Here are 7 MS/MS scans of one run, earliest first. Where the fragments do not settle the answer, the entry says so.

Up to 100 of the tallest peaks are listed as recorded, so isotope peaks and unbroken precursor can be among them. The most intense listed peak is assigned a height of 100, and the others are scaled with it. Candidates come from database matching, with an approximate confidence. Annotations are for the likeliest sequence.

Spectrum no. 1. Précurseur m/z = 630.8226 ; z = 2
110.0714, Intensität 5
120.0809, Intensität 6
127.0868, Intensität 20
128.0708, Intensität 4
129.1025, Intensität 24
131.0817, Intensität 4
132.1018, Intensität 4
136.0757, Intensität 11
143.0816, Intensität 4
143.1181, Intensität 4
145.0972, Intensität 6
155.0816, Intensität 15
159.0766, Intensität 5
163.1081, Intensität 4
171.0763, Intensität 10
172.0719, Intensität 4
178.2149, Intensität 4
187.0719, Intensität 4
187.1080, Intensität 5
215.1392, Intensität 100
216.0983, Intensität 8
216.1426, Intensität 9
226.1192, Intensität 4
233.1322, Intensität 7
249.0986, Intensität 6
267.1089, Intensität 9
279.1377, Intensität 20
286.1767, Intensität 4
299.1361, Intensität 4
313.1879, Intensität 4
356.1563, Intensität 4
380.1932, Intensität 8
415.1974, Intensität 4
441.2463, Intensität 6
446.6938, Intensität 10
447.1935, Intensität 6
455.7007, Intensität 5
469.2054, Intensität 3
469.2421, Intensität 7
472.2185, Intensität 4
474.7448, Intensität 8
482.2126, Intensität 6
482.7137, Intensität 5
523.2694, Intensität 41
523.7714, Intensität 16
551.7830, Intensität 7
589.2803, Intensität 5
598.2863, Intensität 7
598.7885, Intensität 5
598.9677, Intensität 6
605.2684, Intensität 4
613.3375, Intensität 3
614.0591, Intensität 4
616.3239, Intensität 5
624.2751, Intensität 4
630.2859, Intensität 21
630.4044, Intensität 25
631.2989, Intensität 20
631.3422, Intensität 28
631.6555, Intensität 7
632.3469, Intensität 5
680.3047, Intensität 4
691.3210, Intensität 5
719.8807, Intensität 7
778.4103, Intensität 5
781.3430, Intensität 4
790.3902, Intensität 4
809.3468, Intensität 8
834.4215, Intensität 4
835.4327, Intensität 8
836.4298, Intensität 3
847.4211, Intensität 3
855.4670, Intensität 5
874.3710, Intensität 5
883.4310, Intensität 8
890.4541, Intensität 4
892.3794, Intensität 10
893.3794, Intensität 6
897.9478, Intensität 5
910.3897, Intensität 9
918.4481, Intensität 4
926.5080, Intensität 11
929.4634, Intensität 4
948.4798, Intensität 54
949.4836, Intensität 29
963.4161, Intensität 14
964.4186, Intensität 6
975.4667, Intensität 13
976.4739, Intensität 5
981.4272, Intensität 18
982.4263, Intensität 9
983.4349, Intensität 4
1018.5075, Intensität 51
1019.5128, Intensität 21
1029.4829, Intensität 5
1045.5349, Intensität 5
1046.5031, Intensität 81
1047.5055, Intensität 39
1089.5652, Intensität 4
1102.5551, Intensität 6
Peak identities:
m/z 215.1392: y(2)
m/z 286.1767: y(3)
m/z 855.4670: y(9)
m/z 926.5080: y(10)
m/z 1089.5652: y(11)
m/z 172.0719: b(2)
m/z 691.3210: b(6)
m/z 790.3902: b(7)
m/z 918.4481: b(9)
m/z 975.4667: b(10)
m/z 1046.5031: b(11)
m/z 415.1974: b(8)-18^2
m/z 1029.4829: b(11)-17
m/z 890.4541: a(9)
m/z 1018.5075: a(11)
m/z 226.1192: GAP internal
m/z 136.0757: immonium Y
m/z 216.1426: y(2) 13C
m/z 976.4739: b(10) 13C
m/z 1019.5128: a(11) 13C
m/z 1047.5055: b(11) 13C
Interpretation: GNYAERVGAGAPV
Confidence in the match: 0.98
Close rivals: -
Modified residues: none
Chemical formula: C54H85N17O18
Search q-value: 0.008
Measured neutral mass: 1259.631 Da
Likely interfering peptide: EHINEGETAM(ox)L (2+), giving y(1) 132.1018, b(2) 267.1089, y(2) 279.1377, b(3) 380.1932, b(6) 680.3047, b(7) 809.3468, b(8) 910.3897, b(9) 981.4272

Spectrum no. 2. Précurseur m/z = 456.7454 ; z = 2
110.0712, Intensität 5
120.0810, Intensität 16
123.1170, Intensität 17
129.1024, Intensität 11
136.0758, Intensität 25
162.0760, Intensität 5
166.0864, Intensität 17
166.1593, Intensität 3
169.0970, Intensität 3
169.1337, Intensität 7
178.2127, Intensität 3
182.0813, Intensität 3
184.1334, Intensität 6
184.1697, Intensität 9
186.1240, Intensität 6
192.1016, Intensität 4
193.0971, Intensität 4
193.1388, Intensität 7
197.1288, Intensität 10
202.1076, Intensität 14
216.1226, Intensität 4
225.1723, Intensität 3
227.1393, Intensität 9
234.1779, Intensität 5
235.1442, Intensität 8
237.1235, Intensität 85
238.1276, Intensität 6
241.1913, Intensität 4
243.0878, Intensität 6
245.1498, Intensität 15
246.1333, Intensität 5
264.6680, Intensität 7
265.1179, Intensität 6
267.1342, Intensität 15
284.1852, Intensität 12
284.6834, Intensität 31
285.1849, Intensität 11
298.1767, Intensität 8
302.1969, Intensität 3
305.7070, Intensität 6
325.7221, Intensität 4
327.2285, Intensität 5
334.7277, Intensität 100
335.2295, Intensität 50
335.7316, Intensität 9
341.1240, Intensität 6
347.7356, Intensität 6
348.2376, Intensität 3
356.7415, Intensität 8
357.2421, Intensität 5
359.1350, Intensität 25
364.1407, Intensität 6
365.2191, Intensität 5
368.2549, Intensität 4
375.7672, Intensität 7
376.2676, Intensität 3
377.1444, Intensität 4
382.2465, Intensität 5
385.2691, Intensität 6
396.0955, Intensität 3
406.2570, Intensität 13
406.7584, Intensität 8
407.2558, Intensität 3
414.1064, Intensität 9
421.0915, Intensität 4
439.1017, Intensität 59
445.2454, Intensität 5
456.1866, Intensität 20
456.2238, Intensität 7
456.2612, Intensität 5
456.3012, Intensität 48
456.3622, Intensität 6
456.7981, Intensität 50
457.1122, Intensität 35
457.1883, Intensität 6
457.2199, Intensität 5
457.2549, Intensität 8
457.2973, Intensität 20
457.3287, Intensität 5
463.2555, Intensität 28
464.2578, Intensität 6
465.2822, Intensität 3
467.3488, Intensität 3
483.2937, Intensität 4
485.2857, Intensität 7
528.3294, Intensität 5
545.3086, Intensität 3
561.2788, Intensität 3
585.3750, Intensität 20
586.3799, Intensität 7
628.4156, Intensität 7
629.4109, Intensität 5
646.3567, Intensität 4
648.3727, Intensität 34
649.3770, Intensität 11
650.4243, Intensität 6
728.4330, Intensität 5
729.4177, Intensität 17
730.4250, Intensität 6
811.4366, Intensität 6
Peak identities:
m/z 166.0864: y(1)
m/z 267.1342: y(2)
m/z 463.2555: y(4)
m/z 648.3727: y(6)
m/z 811.4366: y(7)
m/z 265.1179: b(2)
m/z 646.3567: b(6)
m/z 445.2454: y(4)-18
m/z 237.1235: a(2)
m/z 298.1767: PVT internal
m/z 382.2465: GKPV internal
m/z 120.0810: immonium F
m/z 136.0758: immonium Y
m/z 238.1276: a(2) 13C
m/z 464.2578: y(4) 13C
m/z 649.3770: y(6) 13C
Interpretation: TYGKPVTF
Confidence in the match: 0.80
Close rivals: -
Measured neutral mass: 911.476 Da

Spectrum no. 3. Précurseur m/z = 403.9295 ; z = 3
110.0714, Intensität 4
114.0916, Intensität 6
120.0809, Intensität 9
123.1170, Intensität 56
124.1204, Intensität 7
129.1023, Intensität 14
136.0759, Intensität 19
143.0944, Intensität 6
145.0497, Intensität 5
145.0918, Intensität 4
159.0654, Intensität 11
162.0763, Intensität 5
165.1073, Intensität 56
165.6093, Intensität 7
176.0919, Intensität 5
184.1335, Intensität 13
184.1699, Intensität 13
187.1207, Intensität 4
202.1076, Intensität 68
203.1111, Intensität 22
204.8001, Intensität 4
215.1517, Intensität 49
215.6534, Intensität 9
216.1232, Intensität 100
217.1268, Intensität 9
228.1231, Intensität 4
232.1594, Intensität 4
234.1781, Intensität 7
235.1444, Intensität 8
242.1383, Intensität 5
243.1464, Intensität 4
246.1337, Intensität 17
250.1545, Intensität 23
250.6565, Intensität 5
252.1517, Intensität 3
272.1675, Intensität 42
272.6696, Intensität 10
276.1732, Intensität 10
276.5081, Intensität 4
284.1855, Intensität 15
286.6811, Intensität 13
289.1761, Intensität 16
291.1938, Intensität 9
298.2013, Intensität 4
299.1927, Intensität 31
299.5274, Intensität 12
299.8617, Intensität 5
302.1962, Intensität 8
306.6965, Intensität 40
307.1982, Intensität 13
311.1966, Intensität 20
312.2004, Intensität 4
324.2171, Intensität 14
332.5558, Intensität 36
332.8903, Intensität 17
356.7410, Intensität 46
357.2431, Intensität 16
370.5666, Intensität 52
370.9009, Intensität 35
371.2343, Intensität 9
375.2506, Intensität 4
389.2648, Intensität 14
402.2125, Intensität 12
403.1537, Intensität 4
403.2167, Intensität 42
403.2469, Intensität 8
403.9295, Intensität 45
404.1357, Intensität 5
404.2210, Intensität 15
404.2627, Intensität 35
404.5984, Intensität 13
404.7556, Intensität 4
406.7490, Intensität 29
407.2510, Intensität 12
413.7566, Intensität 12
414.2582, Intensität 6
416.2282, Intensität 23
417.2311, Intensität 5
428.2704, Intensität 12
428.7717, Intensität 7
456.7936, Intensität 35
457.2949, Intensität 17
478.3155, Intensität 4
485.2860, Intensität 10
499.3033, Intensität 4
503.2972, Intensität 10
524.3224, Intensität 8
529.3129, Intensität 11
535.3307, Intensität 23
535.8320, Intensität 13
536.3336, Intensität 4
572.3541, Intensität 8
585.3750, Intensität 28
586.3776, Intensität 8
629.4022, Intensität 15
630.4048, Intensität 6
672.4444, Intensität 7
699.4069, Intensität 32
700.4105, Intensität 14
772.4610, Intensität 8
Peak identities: nothing assigned
Interpretation: unidentified
Measured neutral mass: 1208.767 Da

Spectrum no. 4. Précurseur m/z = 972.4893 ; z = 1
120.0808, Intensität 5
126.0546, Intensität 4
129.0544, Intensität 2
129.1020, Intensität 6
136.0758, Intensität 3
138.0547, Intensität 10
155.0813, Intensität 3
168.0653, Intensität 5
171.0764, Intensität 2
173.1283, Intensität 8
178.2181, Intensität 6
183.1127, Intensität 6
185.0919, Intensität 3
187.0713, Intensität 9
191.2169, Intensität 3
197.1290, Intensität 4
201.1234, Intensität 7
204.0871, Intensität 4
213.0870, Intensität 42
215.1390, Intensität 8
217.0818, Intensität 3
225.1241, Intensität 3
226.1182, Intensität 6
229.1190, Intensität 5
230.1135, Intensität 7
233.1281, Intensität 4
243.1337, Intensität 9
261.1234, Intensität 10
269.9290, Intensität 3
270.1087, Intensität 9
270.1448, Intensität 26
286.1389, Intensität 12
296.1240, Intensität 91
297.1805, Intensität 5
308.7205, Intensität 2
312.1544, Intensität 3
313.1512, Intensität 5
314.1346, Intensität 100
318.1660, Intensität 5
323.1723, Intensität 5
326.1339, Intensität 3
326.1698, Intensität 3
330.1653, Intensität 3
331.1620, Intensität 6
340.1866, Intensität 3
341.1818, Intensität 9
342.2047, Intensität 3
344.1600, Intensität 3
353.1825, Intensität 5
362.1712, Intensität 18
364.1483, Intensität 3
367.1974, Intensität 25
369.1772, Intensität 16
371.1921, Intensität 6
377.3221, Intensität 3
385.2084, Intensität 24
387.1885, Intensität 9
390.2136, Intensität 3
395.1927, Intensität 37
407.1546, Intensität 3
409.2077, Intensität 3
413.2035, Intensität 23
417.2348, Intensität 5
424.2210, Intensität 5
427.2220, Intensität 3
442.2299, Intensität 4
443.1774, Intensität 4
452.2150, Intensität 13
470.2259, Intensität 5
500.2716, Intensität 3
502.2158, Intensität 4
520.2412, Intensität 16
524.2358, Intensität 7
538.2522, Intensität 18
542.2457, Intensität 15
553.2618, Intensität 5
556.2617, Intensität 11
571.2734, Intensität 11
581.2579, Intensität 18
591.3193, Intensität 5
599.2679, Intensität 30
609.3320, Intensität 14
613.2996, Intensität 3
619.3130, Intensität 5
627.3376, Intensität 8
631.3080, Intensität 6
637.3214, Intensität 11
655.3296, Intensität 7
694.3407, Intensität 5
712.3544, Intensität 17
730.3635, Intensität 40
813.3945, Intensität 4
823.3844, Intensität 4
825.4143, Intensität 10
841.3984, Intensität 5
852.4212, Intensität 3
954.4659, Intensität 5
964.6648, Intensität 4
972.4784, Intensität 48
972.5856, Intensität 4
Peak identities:
m/z 318.1660: y(3)
m/z 417.2348: y(4)
m/z 730.3635: y(7)
m/z 243.1337: b(2)
m/z 340.1866: b(3)
m/z 556.2617: b(5)
m/z 655.3296: b(6)
m/z 712.3544: b(7)
m/z 841.3984: b(8)
m/z 500.2716: y(5)-18
m/z 538.2522: b(5)-18
m/z 637.3214: b(6)-18
m/z 694.3407: b(7)-18
m/z 823.3844: b(8)-18
m/z 215.1390: a(2)
m/z 627.3376: a(6)
m/z 813.3945: a(8)
Interpretation: ELPDTVGEL
Confidence in the match: 0.95
Close rivals: -
Modified residues: none
Chemical formula: C42H69N9O17
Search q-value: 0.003
Protein match: E3 ubiquitin-protein ligase LRSAM1 (LRSAM1, Q6UWE0)
Protein's organism: Homo sapiens
Measured neutral mass: 971.482 Da

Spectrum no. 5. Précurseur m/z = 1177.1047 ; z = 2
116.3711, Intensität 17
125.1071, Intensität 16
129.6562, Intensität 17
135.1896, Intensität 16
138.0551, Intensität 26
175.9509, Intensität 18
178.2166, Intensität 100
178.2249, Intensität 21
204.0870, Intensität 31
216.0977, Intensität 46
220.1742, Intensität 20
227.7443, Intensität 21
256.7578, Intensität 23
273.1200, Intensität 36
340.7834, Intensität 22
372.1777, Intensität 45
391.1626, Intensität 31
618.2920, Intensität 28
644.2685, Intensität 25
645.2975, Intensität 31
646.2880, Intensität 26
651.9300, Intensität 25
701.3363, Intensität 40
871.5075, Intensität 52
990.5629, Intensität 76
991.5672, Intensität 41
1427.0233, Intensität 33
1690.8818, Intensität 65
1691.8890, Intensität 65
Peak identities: nothing assigned
Interpretation: unknown
Measured neutral mass: 2352.195 Da

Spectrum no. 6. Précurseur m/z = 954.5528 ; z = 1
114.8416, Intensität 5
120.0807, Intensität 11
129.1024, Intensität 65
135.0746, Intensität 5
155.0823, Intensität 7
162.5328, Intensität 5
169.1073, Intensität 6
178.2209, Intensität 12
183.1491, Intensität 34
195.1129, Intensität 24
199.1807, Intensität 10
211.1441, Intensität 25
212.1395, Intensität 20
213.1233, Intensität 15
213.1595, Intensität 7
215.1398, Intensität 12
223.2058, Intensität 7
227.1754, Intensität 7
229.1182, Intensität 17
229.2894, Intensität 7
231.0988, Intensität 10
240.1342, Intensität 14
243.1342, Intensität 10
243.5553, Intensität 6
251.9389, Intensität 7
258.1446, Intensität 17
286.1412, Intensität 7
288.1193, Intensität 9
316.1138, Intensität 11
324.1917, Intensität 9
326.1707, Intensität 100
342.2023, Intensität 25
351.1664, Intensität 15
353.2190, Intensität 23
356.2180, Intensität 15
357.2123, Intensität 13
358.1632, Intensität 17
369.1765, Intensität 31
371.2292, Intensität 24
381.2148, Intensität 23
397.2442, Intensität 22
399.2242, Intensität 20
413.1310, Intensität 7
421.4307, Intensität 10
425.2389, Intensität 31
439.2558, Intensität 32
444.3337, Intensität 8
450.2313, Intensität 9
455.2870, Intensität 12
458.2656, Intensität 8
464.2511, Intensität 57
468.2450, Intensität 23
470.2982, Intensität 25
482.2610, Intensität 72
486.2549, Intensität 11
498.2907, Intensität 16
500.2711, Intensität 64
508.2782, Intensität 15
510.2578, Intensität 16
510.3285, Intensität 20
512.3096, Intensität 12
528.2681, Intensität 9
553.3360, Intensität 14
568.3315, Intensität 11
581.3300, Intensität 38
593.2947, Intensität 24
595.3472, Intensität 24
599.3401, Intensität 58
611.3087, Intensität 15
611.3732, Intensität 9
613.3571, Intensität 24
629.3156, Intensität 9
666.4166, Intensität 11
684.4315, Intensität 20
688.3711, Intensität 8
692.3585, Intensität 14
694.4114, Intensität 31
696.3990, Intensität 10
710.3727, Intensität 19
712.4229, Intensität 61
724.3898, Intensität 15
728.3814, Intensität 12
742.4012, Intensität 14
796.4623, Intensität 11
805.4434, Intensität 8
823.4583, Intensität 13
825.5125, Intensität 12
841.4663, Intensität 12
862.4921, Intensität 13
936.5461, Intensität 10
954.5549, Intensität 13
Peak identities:
m/z 613.3571: y(6)
m/z 728.3814: y(7)
m/z 841.4663: y(8)
m/z 227.1754: b(2)
m/z 342.2023: b(3)
m/z 399.2242: b(4)
m/z 498.2907: b(5)
m/z 595.3472: b(6)
m/z 694.4114: b(7)
m/z 823.4583: b(8)
m/z 243.1342: y(2)-18
m/z 439.2558: y(4)-18
m/z 710.3727: y(7)-18
m/z 381.2148: b(4)-18
m/z 805.4434: b(8)-18
m/z 199.1807: a(2)
m/z 371.2292: a(4)
m/z 470.2982: a(5)
m/z 666.4166: a(7)
m/z 936.5461: p-18
m/z 954.5549: p
Interpretation: IIDGVPVEI
Confidence in the match: 0.95
Close rivals: -
Modified residues: none
Chemical formula: C44H75N9O14
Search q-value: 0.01
Protein match: Periostin (POSTN, Q15063)
Protein's organism: Homo sapiens
Measured neutral mass: 953.546 Da

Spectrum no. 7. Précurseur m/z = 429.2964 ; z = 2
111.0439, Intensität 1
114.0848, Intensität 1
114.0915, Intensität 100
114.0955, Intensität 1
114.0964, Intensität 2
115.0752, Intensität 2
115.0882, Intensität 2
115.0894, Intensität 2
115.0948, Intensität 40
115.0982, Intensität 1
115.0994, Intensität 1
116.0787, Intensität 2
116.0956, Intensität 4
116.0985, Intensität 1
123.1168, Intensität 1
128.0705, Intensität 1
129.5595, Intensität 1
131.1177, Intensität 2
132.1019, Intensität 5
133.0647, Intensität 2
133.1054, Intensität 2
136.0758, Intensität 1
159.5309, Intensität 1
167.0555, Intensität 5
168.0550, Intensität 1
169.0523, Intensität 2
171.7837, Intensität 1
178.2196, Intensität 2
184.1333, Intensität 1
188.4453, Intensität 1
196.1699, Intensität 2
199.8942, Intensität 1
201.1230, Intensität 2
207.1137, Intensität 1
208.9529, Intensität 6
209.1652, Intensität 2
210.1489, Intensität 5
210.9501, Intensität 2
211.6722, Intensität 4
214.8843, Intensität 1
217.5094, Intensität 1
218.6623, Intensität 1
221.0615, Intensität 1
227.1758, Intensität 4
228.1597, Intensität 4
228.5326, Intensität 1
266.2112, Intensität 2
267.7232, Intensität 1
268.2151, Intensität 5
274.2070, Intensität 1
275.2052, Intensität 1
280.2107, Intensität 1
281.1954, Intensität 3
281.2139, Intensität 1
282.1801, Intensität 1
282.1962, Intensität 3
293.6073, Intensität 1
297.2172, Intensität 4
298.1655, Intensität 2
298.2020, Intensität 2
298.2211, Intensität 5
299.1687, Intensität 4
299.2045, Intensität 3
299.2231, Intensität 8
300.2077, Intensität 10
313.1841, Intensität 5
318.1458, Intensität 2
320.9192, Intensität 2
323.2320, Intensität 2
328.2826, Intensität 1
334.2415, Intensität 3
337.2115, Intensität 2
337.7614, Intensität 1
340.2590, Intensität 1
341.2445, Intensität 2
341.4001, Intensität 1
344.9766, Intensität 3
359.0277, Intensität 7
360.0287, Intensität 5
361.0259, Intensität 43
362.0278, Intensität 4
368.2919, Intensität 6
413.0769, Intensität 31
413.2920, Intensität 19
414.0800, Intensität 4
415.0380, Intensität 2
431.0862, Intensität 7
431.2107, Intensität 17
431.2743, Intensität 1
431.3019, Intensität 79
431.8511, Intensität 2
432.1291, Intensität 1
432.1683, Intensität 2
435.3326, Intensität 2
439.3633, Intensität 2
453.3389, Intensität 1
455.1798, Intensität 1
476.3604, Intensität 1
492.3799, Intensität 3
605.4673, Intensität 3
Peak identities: nothing assigned
Interpretation: unknown
Measured neutral mass: 856.578 Da

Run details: The specimen is from Homo sapiens. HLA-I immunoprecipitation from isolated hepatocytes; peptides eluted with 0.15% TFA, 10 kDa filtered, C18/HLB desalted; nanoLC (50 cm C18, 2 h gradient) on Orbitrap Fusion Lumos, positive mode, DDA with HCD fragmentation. Sample conditions: extract: HLA-I bound peptides (immunoprecipitation). The spectra come from peptides that were not subjected to protease digestion. Mass spectrometer: Orbitrap Fusion Lumos. Fragmentation method: HCD.